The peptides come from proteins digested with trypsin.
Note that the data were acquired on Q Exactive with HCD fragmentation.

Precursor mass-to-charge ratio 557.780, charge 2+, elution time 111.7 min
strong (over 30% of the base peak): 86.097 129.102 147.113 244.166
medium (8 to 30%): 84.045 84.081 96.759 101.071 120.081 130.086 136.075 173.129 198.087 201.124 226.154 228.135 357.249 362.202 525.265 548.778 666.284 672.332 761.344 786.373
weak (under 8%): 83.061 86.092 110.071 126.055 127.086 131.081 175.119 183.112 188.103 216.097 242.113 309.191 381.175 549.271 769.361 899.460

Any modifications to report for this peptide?
No, there is none to report.

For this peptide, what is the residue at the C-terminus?
K = lysine.

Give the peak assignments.
147.113 is y1 +K, 362.202 is y4 +GGT, 525.265 is y5 +Y, 672.332 is y6 +F, 786.373 is y7 +N, 899.460 is y8 +L, 216.097 is b2 +QS, 129.102 is y1-H2O, 130.086 is y1-NH3, 198.087 is b2-H2O, 101.071 is a1, 188.103 is a2, 548.778 is p-H2O++, 173.129 is int. SL-CO, 183.112 is int. SL-H2O, 201.124 is int. SL, 228.135 is int. LN, 84.045 is imm Q-NH3, 84.081 is imm K-NH3, 86.097 is imm L/I, 120.081 is imm F, 136.075 is imm Y

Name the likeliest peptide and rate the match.
QSLNFYGGTK
Probability correct: 0.99

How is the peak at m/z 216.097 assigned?
Identity of m/z 216.097: b2 - the first 2 residues (QS), charge 1+.

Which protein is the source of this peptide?
DOMON domain-containing protein (TRIADDRAFT_64351, B3SB41, Trichoplax adhaerens), residues 570 to 579.